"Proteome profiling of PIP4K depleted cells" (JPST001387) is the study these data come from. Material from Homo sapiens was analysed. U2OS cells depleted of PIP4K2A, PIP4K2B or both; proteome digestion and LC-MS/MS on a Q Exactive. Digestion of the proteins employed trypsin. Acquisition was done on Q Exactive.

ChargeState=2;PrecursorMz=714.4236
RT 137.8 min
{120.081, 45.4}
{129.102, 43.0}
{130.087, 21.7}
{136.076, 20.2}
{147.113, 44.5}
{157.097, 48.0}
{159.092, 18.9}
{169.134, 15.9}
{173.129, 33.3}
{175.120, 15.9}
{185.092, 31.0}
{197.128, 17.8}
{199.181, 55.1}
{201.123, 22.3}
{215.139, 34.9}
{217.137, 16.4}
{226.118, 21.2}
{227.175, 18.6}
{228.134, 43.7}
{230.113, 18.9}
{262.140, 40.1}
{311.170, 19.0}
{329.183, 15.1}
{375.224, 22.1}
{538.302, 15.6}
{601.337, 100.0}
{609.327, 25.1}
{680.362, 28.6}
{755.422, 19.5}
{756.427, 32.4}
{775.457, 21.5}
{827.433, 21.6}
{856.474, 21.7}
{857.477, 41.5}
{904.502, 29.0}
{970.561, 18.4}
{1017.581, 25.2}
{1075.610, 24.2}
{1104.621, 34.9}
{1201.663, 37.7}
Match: ILPSLEDTLSLVK - 0.99
Precursor mass error: +3.0 ppm | Share of listed intensity explained: 37% | Cleavages seen: 6 of 12 | Taxon: Homo sapiens | Order not shown by the fragments: D7-V12
Fragment ions: y1 (147.113), y7 (775.457), y8 (904.502), y9 (1017.581), y10 (1104.621), y11 (1201.663), y11^2 (601.337), b2 (227.175), y1-H2O (129.102), y1-NH3 (130.087), a2 (199.181)